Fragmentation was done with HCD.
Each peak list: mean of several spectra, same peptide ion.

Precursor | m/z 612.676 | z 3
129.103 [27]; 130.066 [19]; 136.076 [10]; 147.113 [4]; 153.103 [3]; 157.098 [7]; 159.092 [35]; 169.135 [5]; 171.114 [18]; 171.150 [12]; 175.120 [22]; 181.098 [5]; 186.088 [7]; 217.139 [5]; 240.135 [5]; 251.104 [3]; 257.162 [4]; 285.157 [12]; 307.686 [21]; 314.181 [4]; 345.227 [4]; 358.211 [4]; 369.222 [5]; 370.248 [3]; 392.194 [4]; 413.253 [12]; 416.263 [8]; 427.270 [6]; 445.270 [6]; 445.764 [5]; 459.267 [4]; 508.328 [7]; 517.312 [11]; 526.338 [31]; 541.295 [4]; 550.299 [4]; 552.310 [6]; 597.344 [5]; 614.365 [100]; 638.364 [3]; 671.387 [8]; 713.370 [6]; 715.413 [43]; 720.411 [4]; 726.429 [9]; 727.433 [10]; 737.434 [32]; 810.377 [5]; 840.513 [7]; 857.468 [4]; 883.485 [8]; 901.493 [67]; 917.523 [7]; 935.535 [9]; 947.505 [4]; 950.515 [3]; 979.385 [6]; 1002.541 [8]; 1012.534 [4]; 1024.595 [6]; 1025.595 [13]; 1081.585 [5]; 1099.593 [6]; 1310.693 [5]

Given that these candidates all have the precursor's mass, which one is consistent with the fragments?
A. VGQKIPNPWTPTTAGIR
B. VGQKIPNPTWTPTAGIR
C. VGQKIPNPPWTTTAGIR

Choice B (VGQKIPNPTWTPTAGIR). Looking at matched b and y ions, we get 16 for A, 20 for B and 14 for C.

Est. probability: 99%
Explained peaks: 129.103 (a2), 157.098 (b2), 159.092 (imm(W)), 171.114 (GI internal), 175.120 (y1), 186.088 (GQ internal), 257.162 (a3), 285.157 (b3), 307.686 (y6(2+)), 314.181 (GQK internal), 345.227 (y3), 358.211 (y7(2+)), 369.222 (b7(2+)), 370.248 (QKI internal), 413.253 (b4), 416.263 (y4), 427.270 (GQKI internal), 459.267 (b9-H2O(2+)), 508.328 (b5-H2O), 517.312 (y5), 526.338 (b5), 541.295 (y10-H2O(2+)), 550.299 (y10(2+)), 552.310 (b10-H2O(2+)), 614.365 (y6), 715.413 (y7), 720.411 (b7-NH3), 737.434 (b7), 883.485 (y8-H2O), 901.493 (y8), 917.523 (b9-H2O), 935.535 (b9), 1002.541 (y9), 1081.585 (y10-H2O), 1099.593 (y10), 1310.693 (y12)